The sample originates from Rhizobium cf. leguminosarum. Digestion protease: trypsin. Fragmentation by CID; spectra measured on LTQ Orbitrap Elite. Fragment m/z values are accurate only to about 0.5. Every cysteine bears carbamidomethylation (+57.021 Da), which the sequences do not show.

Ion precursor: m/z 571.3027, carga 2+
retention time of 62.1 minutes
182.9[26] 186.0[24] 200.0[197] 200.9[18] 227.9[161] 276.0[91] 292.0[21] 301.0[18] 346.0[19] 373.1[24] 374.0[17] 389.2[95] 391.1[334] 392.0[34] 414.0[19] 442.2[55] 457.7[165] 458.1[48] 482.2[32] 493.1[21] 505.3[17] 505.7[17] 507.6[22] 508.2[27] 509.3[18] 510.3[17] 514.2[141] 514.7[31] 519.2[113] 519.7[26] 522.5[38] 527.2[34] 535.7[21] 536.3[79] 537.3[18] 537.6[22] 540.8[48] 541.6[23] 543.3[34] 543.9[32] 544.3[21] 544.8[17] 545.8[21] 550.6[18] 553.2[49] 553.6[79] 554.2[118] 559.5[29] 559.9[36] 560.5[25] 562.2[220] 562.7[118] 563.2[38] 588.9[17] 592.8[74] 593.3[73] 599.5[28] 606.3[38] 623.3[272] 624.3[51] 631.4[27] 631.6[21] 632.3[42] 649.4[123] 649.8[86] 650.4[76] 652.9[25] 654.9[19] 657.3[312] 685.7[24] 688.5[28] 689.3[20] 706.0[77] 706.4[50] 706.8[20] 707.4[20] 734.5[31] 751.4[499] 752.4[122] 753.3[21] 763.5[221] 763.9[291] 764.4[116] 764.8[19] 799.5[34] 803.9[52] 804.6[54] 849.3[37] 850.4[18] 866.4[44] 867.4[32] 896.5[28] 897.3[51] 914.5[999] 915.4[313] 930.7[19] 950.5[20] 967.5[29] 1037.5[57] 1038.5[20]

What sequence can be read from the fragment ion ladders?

In neutral form, the 2+ precursor at m/z 571.3027 has a mass of 1140.591 Da.

y series, reading in from the C-terminus, initial value water plus a proton (19.018):
y2 276.0: +257.0 = tentatively A + W, or C(+57.02) + P, or E + K/Q, or R + T, order unknown
y3 389.2: +113.2 = L/I
y4 536.3: +147.1 = F
y5 623.3: +87.0 = S
y6 751.4: +128.1 = K/Q
y7 914.5: +163.1 = Y
Remainder from the last y ion to MH+: 227.1 = tentatively A + R, or K/Q + V, or L/I + N, order unknown

In the b series, reading runs from the N-terminus and begins at a proton (1.007):
b2 227.9: +226.9 = tentatively A + R, or K/Q + V, or L/I + N, order unknown
b3 391.1: +163.2 = Y
b4 519.2: +128.1 = K/Q
b6 753.3: +234.1 = tentatively A + Y, or F + S, or H + P, or M(+15.99) + S, order unknown
b7 866.4: +113.1 = L/I
b8 967.5: +101.1 = T
Delta mass, final b ion to full peptide (MH+ minus water): 156.1 = R

Combined: <gap 226.9>Y(K/Q)SFLTR. These steps give only the mass of each gap. Leu and Ile weigh the same, so both are written L.

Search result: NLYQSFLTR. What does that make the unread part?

NL weighs 227.127, for the gap of 226.9.
Its calculated mass is 1140.593 Da, and the precursor gives 1140.591.

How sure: 0.99
Assigned peaks: 276.0 = y2 | 389.2 = y3 | 536.3 = y4 | 623.3 = y5 | 751.4 = y6 | 914.5 = y7 | 457.7 = y7 2+ | 514.2 = y8 2+ | 227.9 = b2 | 391.1 = b3 | 519.2 = b4 | 753.3 = b6 | 866.4 = b7 | 967.5 = b8 | 896.5 = y7-H2O | 373.1 = b3-H2O | 849.3 = b7-NH3 | 950.5 = b8-NH3 | 200.0 = a2 | 562.2 = precursor-H2O 2+ | 392.0 = b3 13C | 537.3 = y4 13C | 624.3 = y5 13C | 752.4 = y6 13C | 850.4 = b7-NH3 13C | 915.4 = y7 13C